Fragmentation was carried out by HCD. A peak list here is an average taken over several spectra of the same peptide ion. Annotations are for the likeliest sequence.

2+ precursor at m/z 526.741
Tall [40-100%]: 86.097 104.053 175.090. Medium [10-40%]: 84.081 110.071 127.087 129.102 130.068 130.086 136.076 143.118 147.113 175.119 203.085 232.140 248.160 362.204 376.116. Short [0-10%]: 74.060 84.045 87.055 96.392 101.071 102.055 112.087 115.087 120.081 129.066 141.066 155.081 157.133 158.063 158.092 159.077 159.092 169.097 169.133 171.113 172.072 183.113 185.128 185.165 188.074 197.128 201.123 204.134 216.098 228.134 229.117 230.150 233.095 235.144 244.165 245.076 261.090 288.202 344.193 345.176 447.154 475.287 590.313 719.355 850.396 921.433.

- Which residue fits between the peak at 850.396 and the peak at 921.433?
  Spacing 71.037 -> alanine (A), residue mass 71.037.

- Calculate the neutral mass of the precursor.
  1051.467 Da = 2 × (m/z − 1.00728).

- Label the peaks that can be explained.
  147.113 (y1 +K); 248.160 (y2 +T); 362.204 (y3 +N); 475.287 (y4 +I); 590.313 (y5 +D); 719.355 (y6 +E); 850.396 (y7 +M); 921.433 (y8 +A); 203.085 (b2 +MA); 129.102 (y1-H2O); 130.086 (y1-NH3); 230.150 (y2-H2O); 344.193 (y3-H2O); 345.176 (y3-NH3); 175.090 (a2); 201.123 (int DI-CO); 216.098 (int NT); 228.134 (int IN); 229.117 (int DI); 233.095 (int ME-CO); 245.076 (int ED); 261.090 (int ME); 376.116 (int MED); 447.154 (int AMED); 74.060 (imm(T)); 84.045 (imm(E-H2O)); 84.081 (imm(K-NH3)); 86.097 (imm(L/I)); 87.055 (imm(N)); 102.055 (imm(E)); 104.053 (imm(M))

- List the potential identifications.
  {"MAMEDINTK": "99%"}

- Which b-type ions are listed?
  b2.

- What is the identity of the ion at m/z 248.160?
  The ion y2 accounts for m/z 248.160: the last 2 residues (TK), charge 1+.